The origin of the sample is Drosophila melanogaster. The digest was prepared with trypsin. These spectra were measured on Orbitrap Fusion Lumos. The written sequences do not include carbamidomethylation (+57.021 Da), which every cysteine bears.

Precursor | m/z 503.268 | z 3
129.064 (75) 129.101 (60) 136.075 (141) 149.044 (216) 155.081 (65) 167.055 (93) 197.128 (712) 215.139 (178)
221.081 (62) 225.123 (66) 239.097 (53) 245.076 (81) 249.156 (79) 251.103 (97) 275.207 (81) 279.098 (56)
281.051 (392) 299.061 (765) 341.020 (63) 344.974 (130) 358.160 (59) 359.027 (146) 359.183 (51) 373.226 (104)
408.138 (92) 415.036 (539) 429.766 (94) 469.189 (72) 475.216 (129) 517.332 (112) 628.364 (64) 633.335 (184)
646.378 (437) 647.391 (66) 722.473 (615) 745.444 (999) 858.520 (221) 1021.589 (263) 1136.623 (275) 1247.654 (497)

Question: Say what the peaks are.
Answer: 275.207 (y2 +KK); 517.332 (y4 +EI); 646.378 (y5 +E); 745.444 (y6 +V); 373.226 (y6++); 858.520 (y7 +I); 429.766 (y7++); 1021.589 (y8 +Y); 1136.623 (y9 +D); 633.335 (y10++ +E); 129.101 (y1-H2O); 628.364 (y5-H2O); 1247.654 (y10-H2O); 225.123 (b2-H2O); 469.189 (b4-H2O); 215.139 (a2); 245.076 (int(ED)); 251.103 (int(DY-CO)); 279.098 (int(DY)); 358.160 (int(IED)); 408.138 (int(EDY)); 136.075 (imm. Y)

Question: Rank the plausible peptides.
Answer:
* EIEDYIVEEIKK [0.99]

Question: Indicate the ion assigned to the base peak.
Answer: The annotation at m/z 745.444 is y6, which stands for the last 6 residues (VEEIKK), charge 1+.

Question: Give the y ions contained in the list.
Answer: y2, y4, y5, y6, y7, y8, y9 and y10.